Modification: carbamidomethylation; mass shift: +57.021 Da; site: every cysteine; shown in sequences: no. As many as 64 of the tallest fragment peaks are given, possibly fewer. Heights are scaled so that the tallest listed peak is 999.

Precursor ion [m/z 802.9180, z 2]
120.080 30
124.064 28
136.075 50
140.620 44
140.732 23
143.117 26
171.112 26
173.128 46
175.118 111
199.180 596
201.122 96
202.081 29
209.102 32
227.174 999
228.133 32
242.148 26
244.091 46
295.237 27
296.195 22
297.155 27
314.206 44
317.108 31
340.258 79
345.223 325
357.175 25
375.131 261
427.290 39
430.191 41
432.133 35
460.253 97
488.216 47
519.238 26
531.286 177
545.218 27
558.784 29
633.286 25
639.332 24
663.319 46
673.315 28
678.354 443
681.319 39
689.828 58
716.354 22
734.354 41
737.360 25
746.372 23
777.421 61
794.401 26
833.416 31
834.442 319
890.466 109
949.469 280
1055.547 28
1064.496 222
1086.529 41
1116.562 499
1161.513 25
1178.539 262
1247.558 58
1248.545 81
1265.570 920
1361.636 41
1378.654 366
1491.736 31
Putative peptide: ILISNDDGVFADGIR (high)
Mass error: +0.5 ppm; Bonds covered: 13 of 14; Observed mass: 1603.821 Da; Order not fixed by the main ion series: G13-I14
Ion assignments:
120.080 30 immonium F
124.064 28 n/a
136.075 50 n/a
140.620 44 n/a
140.732 23 n/a
143.117 26 internal-GI-CO
171.112 26 internal-GI
173.128 46 internal-IS-CO
175.118 111 y(1)
199.180 596 a(2)
201.122 96 internal-IS
202.081 29 internal-SN
209.102 32 n/a
227.174 999 b(2)
228.133 32 n/a
242.148 26 n/a
244.091 46 internal-ADG
295.237 27 n/a
296.195 22 internal-LIS-H2O
297.155 27 n/a
314.206 44 internal-LIS
317.108 31 internal-SND
340.258 79 b(3)
345.223 325 y(3)
357.175 25 internal-ADGI
375.131 261 n/a
427.290 39 b(4)
430.191 41 internal-ISND
432.133 35 internal-SNDD
460.253 97 y(4)
488.216 47 n/a
519.238 26 n/a
531.286 177 y(5)
545.218 27 n/a
558.784 29 n/a
633.286 25 y(12)²⁺
639.332 24 b(6)-NH3
663.319 46 n/a
673.315 28 n/a
678.354 443 y(6)
681.319 39 y(13)-NH3²⁺
689.828 58 y(13)²⁺
716.354 22 n/a
734.354 41 n/a
737.360 25 y(14)-H2O²⁺
746.372 23 y(14)²⁺
777.421 61 y(7)
794.401 26 p-NH3²⁺
833.416 31 n/a
834.442 319 y(8)
890.466 109 n/a
949.469 280 y(9)
1055.547 28 n/a
1064.496 222 y(10)
1086.529 41 n/a
1116.562 499 n/a
1161.513 25 y(11)-NH3
1178.539 262 y(11)
1247.558 58 y(12)-H2O
1248.545 81 y(12)-NH3
1265.570 920 y(12)
1361.636 41 y(13)-NH3
1378.654 366 y(13)
1491.736 31 y(14)

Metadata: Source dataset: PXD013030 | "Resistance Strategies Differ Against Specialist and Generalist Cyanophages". Sample details: organism: Synechococcus; treatment: cyanophage infection. Digestion enzyme: trypsin. Note that the data were acquired on Q Exactive with HCD fragmentation.